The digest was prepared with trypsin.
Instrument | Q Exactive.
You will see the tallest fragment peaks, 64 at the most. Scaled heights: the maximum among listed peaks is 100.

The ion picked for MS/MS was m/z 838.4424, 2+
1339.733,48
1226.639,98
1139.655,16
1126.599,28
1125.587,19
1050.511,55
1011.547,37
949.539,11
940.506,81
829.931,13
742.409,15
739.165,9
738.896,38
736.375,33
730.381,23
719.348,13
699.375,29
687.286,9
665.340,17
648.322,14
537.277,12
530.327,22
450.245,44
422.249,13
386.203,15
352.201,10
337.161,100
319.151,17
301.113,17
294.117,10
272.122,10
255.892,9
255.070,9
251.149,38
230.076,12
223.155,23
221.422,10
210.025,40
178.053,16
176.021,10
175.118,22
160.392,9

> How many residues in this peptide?
The peptide has 15 residues.

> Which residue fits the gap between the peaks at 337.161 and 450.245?
The gap comes to 113.084. The residue that fits is leucine or isoleucine (L/I), residue mass 113.084.

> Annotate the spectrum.
y1+ +R (175.12); y4+ +ELL (530.33); y6+ +PD (742.41); y8+ +PT (940.51); y9+ +A (1011.55); y10+ +N (1125.59); y11+ +T (1226.64); y12+ +L (1339.73); y13++ +H (738.90); b3+ +AQH (337.16); b4+ +L (450.25); b6+ +TN (665.34); b7+ +A (736.38); y13-NH3++ (730.38); b3-H2O+ (319.15); b6-NH3+ (648.32); b7-NH3+ (719.35); a4+ (422.25); prec-NH3++ (829.93); int HL-CO (223.16); int HL (251.15); int HLT (352.20)

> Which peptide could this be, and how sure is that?
AQHLTNAPTPDELLR [99%]

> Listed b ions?
b3, b4, b6 and b7.

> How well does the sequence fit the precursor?
theoretical_mz=838.4417; error=+0.8 ppm.